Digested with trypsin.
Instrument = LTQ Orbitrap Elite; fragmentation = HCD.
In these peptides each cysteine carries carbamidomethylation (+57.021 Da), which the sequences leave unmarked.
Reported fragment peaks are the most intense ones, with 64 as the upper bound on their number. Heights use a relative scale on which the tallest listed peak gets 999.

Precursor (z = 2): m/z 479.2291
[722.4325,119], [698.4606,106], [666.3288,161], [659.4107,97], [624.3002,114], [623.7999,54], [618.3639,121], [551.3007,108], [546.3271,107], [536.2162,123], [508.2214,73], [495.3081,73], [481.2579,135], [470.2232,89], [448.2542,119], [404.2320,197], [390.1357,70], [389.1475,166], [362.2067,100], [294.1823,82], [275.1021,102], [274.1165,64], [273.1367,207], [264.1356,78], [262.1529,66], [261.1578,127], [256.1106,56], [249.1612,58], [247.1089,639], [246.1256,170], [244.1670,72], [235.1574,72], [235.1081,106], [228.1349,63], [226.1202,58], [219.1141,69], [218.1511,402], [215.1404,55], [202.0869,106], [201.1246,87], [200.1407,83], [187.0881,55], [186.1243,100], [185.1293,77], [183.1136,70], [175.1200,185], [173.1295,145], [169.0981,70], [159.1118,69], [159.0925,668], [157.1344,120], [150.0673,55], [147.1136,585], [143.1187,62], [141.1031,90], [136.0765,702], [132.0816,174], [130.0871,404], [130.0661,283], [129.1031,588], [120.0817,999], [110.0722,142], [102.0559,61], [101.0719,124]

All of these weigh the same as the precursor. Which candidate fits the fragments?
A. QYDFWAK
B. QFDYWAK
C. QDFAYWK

A
The counts of b and y ions that match are 5 for A, 3 for B and 1 for C.

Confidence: confident
Ions assigned: [(147.1136, "y1"), (218.1511, "y2"), (404.2320, "y3"), (551.3007, "y4"), (666.3288, "y5"), (129.1031, "y1-H2O"), (130.0871, "y1-NH3"), (200.1407, "y2-H2O"), (201.1246, "y2-NH3"), (274.1165, "b2-H2O"), (275.1021, "b2-NH3"), (389.1475, "b3-H2O"), (390.1357, "b3-NH3"), (536.2162, "b4-H2O"), (101.0719, "a1"), (264.1356, "a2"), (470.2232, "prec-H2O²⁺"), (120.0817, "Imm-F"), (136.0765, "Imm-Y"), (159.0925, "Imm-W")]